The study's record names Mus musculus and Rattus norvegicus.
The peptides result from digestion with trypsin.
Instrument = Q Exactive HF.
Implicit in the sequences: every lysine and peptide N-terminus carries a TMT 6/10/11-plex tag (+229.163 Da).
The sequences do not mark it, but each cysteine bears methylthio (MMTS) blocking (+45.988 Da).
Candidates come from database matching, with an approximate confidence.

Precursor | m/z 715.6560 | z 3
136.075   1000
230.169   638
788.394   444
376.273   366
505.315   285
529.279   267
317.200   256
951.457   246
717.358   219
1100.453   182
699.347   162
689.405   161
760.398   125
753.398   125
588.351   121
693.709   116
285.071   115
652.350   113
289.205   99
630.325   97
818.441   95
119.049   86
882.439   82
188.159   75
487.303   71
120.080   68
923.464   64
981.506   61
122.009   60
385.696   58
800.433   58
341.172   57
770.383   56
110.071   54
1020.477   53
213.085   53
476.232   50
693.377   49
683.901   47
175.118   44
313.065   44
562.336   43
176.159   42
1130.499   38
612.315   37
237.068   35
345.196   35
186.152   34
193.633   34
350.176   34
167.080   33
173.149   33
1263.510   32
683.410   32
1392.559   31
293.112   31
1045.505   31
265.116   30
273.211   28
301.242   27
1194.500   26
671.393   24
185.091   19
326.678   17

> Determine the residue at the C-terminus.
K, lysine.

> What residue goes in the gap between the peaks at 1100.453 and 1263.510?
Difference 163.057, in line with tyrosine (Y) (residue mass 163.063).

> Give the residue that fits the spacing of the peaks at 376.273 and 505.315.
Peak-to-peak difference 129.042; matches glutamate (E), residue mass 129.043.

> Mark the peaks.
| m/z | ion |
|---|---|
| 376.273 | y1 +K |
| 505.315 | y2 +E |
| 652.350 | y3 +M[+15.9949] |
| 326.678 | y3++ |
| 753.398 | y4 +T |
| 882.439 | y5 +E |
| 1045.505 | y6 +Y |
| 1194.500 | y7 +C |
| 317.200 | b1 +S |
| 529.279 | b3 +PD |
| 630.325 | b4 +T |
| 717.358 | b5 +S |
| 788.394 | b6 +A |
| 951.457 | b7 +Y |
| 1100.453 | b8 +C |
| 1263.510 | b9 +Y |
| 1392.559 | b10 +E |
| 487.303 | y2-H2O |
| 588.351 | y3-CH4SO |
| 818.441 | y5-CH4SO |
| 981.506 | y6-CH4SO |
| 1130.499 | y7-CH4SO |
| 612.315 | b4-H2O |
| 699.347 | b5-H2O |
| 770.383 | b6-H2O |
| 289.205 | a1 |
| 760.398 | a6 |
| 923.464 | a7 |
| 185.091 | int(PD-CO) |
| 213.085 | int(PD) |
| 265.116 | int(YE-CO) |
| 285.071 | int(YC-CO) |
| 293.112 | int(YE) |
| 313.065 | int(YC) |
| 136.075 | imm Y |
| 230.169 | tag ion |

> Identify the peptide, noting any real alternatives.
#1 SPDTSAYCYETM[+15.9949]EK (99%)